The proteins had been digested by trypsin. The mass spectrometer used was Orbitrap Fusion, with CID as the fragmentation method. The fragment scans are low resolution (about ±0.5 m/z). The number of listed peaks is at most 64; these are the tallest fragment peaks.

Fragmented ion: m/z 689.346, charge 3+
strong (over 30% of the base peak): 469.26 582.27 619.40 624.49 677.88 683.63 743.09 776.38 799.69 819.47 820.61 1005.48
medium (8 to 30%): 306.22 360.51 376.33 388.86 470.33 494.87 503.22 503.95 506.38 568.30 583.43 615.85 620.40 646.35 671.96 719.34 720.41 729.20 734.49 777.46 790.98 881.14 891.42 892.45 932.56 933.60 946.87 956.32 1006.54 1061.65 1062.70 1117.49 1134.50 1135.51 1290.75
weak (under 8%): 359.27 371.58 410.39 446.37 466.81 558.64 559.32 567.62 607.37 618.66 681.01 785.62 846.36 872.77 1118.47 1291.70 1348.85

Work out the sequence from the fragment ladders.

The precursor appears at m/z 689.346 with charge 3+; its neutral mass is 2065.016 Da.

y ladder as read from the C-terminus, with water plus a proton (19.018) as the base:
y2 306.22: +287.20 = tentatively M + R, or T + W, order unknown
y3 469.26: +163.04 = Y
y4 582.27: +113.01 = L/I
y5 719.34: +137.07 = H
y6 776.38: +57.04 = G
y7 891.42: +115.04 = D
y8 1005.48: +114.06 = N
y9 1134.50: +129.02 = E
Remainder from the last y ion to MH+: 931.52 = a gap that this step does not resolve

b ladder (N-terminus first), start = proton (1.007):
b1 359.27: +358.26 = E with the terminal +229.16
b2 506.38: +147.11 = F
b3 619.40: +113.02 = L/I
b5 819.47: +200.07 = tentatively A + E, or L/I + S, or T + V, order unknown
b6 932.56: +113.09 = L/I
b7 1061.65: +129.09 = E
b9 1290.75: +229.10 = tentatively D + N, or Q + T, order unknown

Partial sequence: (tmt)-EFL<200.07>LENDGHLY<287.20>. Any L could be I.

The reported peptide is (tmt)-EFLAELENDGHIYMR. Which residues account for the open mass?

- AE: calculated 200.080, observed 200.07
- MR: calculated 287.142, observed 287.20
Total: 2065.014 Da calculated, 2065.016 Da from the precursor.

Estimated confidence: confident, 99%
What each peak is:
- 306.22: y2+
- 359.27: b1+
- 388.86: y6++
- 446.37: y7++
- 466.81: b6++
- 469.26: y3+
- 470.33: y3+ isotope
- 503.22: y8++
- 506.38: b2+
- 582.27: y4+
- 583.43: y4+ isotope
- 619.40: b3+
- 620.40: b3+ isotope
- 624.49: y10++
- 683.63: precursor-H2O+++
- 719.34: y5+
- 743.09: b11++
- 776.38: y6+
- 777.46: y6+ isotope
- 799.69: b12++
- 819.47: b5+
- 820.61: b5+ isotope
- 881.14: b13++
- 891.42: y7+
- 892.45: y7+ isotope
- 932.56: b6+
- 933.60: b6+ isotope
- 946.87: b14++
- 1005.48: y8+
- 1006.54: y8+ isotope
- 1061.65: b7+
- 1062.70: b7+ isotope
- 1117.49: y9-NH3+
- 1118.47: y9-NH3+ isotope
- 1134.50: y9+
- 1135.51: y9+ isotope
- 1290.75: b9+
- 1291.70: b9+ isotope